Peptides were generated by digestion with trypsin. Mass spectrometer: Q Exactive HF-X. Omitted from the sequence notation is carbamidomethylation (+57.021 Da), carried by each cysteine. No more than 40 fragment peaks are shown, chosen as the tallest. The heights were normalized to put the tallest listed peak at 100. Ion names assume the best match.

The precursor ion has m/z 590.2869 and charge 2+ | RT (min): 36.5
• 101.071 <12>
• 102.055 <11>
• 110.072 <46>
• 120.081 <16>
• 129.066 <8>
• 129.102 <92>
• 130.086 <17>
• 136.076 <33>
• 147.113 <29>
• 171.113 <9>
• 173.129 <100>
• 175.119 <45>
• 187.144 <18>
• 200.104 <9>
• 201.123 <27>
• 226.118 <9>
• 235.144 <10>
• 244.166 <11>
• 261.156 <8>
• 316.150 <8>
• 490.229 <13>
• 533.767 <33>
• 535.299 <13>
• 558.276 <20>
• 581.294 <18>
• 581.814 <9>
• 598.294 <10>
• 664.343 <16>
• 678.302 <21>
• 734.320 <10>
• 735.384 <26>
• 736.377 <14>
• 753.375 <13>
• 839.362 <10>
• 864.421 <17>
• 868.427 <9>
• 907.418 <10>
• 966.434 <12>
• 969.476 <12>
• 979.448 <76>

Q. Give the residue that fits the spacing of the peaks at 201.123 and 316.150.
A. The separation is 115.027, consistent with aspartate (D) at residue mass 115.027.

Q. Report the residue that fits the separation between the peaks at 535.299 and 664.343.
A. Here the gap is 129.044, a match for glutamate (E) with its residue mass of 129.043.

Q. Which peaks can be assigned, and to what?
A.
| m/z | ion |
|---|---|
| 102.06 | Imm-E |
| 173.13 | a2 |
| 175.12 | y1 |
| 201.12 | b2 |
| 316.15 | b3 |
| 490.23 | y8(2+) |
| 535.30 | y4 |
| 664.34 | y5 |
| 735.38 | y6 |
| 864.42 | y7 |
| 979.45 | y8 |

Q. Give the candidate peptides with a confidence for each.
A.
1) SIDEAEMTKR 99%

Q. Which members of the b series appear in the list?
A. b2 and b3.

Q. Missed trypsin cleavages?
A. 1: after K9.